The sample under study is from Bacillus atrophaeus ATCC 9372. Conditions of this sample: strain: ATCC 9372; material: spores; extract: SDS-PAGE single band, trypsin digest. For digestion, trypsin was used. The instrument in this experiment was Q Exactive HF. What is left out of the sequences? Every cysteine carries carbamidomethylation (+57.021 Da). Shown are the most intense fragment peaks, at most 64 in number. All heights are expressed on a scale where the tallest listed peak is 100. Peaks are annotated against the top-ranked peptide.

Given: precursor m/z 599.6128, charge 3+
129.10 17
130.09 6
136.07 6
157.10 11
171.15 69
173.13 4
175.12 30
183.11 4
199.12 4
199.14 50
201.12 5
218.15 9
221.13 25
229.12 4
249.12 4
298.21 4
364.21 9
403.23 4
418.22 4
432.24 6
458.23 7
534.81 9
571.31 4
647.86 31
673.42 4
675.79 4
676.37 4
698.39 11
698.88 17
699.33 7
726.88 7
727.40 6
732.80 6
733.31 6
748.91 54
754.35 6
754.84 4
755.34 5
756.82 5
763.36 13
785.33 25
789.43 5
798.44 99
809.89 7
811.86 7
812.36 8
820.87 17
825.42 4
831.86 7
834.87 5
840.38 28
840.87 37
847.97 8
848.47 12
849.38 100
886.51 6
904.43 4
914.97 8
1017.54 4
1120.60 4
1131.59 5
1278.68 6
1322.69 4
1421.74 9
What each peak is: nothing assigned
Suggested sequence: unknown